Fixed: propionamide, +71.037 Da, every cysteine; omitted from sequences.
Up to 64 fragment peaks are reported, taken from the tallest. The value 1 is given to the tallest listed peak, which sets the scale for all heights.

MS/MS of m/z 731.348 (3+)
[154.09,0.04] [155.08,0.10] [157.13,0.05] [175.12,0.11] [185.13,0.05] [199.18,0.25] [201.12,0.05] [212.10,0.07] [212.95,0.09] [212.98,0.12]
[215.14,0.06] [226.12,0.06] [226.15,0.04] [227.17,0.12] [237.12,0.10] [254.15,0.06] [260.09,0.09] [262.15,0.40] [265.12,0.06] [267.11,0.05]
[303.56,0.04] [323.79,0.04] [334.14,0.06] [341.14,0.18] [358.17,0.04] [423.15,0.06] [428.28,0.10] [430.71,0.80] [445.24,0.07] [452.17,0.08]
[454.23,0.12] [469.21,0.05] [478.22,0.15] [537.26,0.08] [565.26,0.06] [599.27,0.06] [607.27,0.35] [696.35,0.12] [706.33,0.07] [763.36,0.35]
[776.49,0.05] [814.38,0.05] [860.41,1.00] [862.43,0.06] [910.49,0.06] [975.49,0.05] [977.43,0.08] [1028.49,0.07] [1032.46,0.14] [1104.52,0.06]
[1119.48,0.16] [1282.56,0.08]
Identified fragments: 175.12 (y(1)), 262.15 (y(2)), 478.22 (y(4)), 607.27 (y(5)), 706.33 (y(6)), 763.36 (y(7)), 860.41 (y(8)), 430.71 (y(8)++), 1032.46 (y(10)), 1119.48 (y(11)), 1282.56 (y(12)), 227.17 (b(2)), 696.35 (b(6)), 910.49 (b(8)), 199.18 (a(2)), 155.08 (internal-PG), 212.10 (internal-PN), 215.14 (internal-LT), 237.12 (internal-TY-CO), 254.15 (internal-PGV), 260.09 (internal-SGD), 265.12 (internal-TY), 341.14 (internal-EPN), 454.23 (internal-IEPN), 599.27 (internal-PGVETD)
Best hit: IIEPNELTYSGDPGVETDSR
Reliability: 0.99
Next best: none close
Elemental formula: C93H146N24O37
Calculated mass: 2191.0281 Da
Matched intensity: 75%
Backbone bonds with an ion: 12 of 19
From protein: Xaa-Pro aminopeptidase 1 (XPNPEP1, A0A452DKI9)
Position in protein: 24-43
Observed mass: 2191.022 Da
Stretches of unproven order: E3-E6, L7-T8, G11-D12, T17-D18

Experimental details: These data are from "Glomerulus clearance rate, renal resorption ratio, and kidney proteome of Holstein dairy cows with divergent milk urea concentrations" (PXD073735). Organism: Bos taurus. Sample conditions: strain: German Holstein; material: kidney cortex and medulla; medium: total mixed ration, 15% crude protein. enzyme=trypsin. The peptides were measured on Q Exactive HF.